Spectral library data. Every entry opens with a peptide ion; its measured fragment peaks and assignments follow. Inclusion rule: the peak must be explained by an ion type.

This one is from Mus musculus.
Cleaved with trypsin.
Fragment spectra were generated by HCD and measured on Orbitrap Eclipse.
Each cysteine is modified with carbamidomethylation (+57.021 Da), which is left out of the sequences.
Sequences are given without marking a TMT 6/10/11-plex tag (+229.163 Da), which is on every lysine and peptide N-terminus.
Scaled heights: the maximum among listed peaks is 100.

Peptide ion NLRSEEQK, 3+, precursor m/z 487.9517
112.087 4 imm(R-NH3)
230.170 100 cleaved tag
307.202 2 b(3)++
316.218 2 a(1)
344.213 17 b(1)
376.276 32 y(1)
415.241 2 b(5)++
429.302 5 a(2)
457.297 9 b(2)
479.761 3 b(6)++
504.334 6 y(2)
596.372 8 b(3)-NH3
633.377 3 y(3)
683.404 5 b(4)-NH3
812.446 4 b(5)-NH3
849.453 3 y(5)
Confidence in the match: 99%

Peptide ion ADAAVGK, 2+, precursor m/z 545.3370
230.170 100 cleaved tag
258.108 1 DAA internal
273.212 12 a(1)
301.207 10 b(1)
376.276 19 y(1)
416.234 52 b(2)
433.297 3 y(2)
459.276 6 a(3)
487.271 28 b(3)
603.403 7 y(4)
674.440 16 y(5)
686.404 3 a(6)
714.399 7 b(6)
772.441 1 y(6)-NH3
789.467 6 y(6)
Confidence in the match: 90%